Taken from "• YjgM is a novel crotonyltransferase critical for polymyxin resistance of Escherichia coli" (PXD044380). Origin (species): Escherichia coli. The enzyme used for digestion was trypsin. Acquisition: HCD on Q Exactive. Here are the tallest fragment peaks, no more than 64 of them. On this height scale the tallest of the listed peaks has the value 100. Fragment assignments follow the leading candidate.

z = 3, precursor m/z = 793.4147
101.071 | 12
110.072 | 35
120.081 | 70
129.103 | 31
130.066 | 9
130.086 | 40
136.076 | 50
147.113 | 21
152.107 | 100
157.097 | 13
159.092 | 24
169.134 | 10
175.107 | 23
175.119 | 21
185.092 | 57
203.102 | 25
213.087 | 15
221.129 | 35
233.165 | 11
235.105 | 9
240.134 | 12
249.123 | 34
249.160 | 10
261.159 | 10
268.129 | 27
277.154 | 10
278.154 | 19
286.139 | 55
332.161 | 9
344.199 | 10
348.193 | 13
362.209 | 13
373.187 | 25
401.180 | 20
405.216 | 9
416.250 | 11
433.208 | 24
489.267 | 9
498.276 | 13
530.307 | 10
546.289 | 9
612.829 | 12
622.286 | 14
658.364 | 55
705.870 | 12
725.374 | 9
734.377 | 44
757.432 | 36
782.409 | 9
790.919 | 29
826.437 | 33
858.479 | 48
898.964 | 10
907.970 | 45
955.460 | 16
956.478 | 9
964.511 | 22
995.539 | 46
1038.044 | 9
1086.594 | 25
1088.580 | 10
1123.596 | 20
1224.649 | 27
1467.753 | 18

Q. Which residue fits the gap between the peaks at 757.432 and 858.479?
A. The residue mass of threonine (T) is 101.048, which matches the gap of 101.047.

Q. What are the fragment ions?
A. F immonium at 120.081, b2-H2O at 185.092, y6 at 658.364, b3-H2O at 286.139, Y immonium at 136.076, y8 at 858.479, y9 at 995.539, y16 2+ at 907.970, y13 2+ at 734.377, y7 at 757.432, H immonium at 110.072, int(TF-CO) at 221.129, int(TF) at 249.123, y15 2+ at 826.437, int(VG-CO) at 129.103, y14 2+ at 790.919, y11 at 1224.649, b2 at 203.102, b4-H2O at 433.208, W immonium at 159.092, a2 at 175.107, y17 2+ at 964.511, y1 at 175.119, y10 at 1123.596, y13 at 1467.753, int(VG) at 157.097, y9 2+ at 498.276, int(LYA) at 348.193, int(TFL) at 362.209, y11 2+ at 612.829, y12 2+ at 705.870, Q immonium at 101.071, int(FL-CO) at 233.165, int(FL) at 261.159, int(LY-CO) at 249.160, y4 at 530.307, y19 2+ at 1088.580, y16-H2O 2+ at 898.964, int(LY) at 277.154, int(TFL-H2O) at 344.199, y18 2+ at 1038.044, y13-H2O 2+ at 725.374, y14-NH3 2+ at 782.409, y9-H2O 2+ at 489.267, b5-H2O at 546.289, int(YALG) at 405.216

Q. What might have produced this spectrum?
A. TTTFLYALGWTQHTVGAQNIR
Confidence: very high, 99%